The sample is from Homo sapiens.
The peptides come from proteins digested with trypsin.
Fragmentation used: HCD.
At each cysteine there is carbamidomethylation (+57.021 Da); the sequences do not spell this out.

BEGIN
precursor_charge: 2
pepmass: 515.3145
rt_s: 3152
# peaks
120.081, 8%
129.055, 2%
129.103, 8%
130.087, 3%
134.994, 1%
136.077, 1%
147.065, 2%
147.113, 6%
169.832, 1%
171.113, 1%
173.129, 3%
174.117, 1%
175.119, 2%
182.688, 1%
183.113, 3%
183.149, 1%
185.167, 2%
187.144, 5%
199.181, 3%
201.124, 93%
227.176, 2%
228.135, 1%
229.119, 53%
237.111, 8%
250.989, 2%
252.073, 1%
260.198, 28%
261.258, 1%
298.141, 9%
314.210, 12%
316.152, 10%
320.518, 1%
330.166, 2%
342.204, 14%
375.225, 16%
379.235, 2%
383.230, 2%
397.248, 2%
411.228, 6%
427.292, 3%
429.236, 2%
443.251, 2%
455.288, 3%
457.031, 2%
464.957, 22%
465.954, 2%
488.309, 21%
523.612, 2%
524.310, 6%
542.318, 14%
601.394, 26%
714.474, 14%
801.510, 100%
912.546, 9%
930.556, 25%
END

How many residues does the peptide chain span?
Its length is 9 residues.

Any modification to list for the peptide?
Yes. Reportable: deamidation on Q2.

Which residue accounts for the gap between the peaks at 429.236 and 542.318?
That is a gap of 113.082, so it matches leucine or isoleucine (L/I) (residue mass 113.084).

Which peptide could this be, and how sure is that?
VQ[+0.9840]SLILDLK [99%]

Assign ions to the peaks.
801.510 -> y7; 201.124 -> a2; 229.119 -> b2; 260.198 -> y2; 601.394 -> y5; 930.556 -> y8; 488.309 -> y4; 375.225 -> y3; 342.204 -> internal ILD; 714.474 -> y6; 542.318 -> b5; 314.210 -> internal SLI; 316.152 -> b3; 912.546 -> y8-H2O; 298.141 -> b3-H2O; 129.103 -> y1-H2O; 524.310 -> b5-H2O; 411.228 -> b4-H2O; 147.113 -> y1; 199.181 -> internal LI-CO; 130.087 -> y1-NH3; 455.288 -> internal LILD; 427.292 -> internal SLIL; 429.236 -> b4; 227.176 -> internal LI; 330.166 -> internal Q[+0.9840]SL; 443.251 -> internal Q[+0.9840]SLI